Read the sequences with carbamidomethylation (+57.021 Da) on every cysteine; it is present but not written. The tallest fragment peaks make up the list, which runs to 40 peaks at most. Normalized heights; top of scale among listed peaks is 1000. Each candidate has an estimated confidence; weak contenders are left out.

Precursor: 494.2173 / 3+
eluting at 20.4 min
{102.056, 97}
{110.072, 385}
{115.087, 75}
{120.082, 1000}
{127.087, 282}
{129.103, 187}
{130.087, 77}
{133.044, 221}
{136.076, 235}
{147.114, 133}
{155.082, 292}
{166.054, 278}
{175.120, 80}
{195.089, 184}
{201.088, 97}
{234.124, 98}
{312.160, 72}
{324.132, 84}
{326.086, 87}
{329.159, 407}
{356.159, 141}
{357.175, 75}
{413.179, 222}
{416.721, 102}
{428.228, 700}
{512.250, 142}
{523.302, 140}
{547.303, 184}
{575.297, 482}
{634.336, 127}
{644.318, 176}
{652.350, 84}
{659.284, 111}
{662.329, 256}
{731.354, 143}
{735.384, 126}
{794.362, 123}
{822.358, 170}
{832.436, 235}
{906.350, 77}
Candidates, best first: {"RGDVFSCM[Oxidation]VGHEA": "99%"}
Elemental formula: C60H93N19O21S2
Precursor mass error: +4.4 ppm
Matched intensity: 66%
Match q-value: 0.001
Termini: one end was not made by the enzyme
Order not shown by the fragments: R1-D3, H11-A13
Peak assignments: 102.056 = imm. E; 110.072 = imm. H; 120.082 = imm. F; 133.044 = imm. C(cam); 195.089 = int GH; 201.088 = y2-H2O+; 324.132 = int GHE; 329.159 = b3+; 356.159 = y3+; 413.179 = y4+; 428.228 = b4+; 512.250 = y5+; 547.303 = a5+; 575.297 = b5+; 634.336 = a6+; 644.318 = b6-H2O+; 659.284 = y6+; 662.329 = b6+; 794.362 = a7+; 822.358 = b7+; 906.350 = y8+

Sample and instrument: The sample was obtained from Equus caballus. Digestion: trypsin. Fragmentation was carried out by HCD, with Q Exactive HF as the instrument.